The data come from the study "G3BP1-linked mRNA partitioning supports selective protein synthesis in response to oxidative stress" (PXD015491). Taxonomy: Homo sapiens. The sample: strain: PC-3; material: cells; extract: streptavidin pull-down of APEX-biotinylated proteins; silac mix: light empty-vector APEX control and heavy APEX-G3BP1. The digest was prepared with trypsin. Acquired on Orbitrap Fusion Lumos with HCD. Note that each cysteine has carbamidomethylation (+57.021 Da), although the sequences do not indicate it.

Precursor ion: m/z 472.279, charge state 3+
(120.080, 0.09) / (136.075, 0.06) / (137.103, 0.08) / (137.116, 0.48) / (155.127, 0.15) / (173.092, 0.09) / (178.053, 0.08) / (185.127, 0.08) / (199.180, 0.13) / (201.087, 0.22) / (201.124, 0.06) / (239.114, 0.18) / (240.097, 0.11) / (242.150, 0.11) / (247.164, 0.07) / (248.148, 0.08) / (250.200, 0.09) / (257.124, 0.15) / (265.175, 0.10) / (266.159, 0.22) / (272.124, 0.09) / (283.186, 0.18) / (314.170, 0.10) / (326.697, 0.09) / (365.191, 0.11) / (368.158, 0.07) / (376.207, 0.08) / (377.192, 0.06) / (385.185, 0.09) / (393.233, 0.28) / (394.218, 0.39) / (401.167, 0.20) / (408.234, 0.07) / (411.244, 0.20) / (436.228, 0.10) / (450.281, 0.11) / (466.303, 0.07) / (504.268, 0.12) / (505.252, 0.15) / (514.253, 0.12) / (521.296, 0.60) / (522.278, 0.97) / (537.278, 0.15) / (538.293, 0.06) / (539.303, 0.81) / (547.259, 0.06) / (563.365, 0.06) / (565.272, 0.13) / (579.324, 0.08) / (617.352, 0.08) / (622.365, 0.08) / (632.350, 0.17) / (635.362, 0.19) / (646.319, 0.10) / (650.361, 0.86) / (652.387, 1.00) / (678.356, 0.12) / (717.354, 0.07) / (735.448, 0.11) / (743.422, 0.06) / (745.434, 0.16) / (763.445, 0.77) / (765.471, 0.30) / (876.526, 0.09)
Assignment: LK(+8.01)AEAELLQQQK(+8.01), 99%
Modified residues: a heavy SILAC label on K2 and a heavy SILAC label on K12
Elemental formula: C49[13C]12H107N13[15N]4O20
Calculated mass: 1413.8162 Da
Share of listed intensity explained: 77%
Bond coverage: 8 of 11
Species: Homo sapiens
Labelled peaks:
- 155.13: y1
- 283.19: y2
- 411.24: y3
- 539.30: y4
- 652.39: y5
- 326.70: y5^2+
- 765.47: y6
- 250.20: b2
- 450.28: b4
- 650.36: b6
- 763.45: b7
- 876.53: b8
- 137.12: y1-H2O
- 265.18: y2-H2O
- 266.16: y2-NH3
- 393.23: y3-H2O
- 394.22: y3-NH3
- 521.30: y4-H2O
- 522.28: y4-NH3
- 635.36: y5-NH3
- 632.35: b6-H2O
- 745.43: b7-H2O
- 622.37: a6
- 735.45: a7
- 173.09: int(AE-CO)
- 201.09: int(AE)
- 242.15: int(LQ)
- 257.12: int(QQ)
- 272.12: int(AEA)
- 314.17: int(AEL)
- 385.19: int(QQQ)
- 401.17: int(AEAE)
- 408.23: int(K(+8.01)AEA)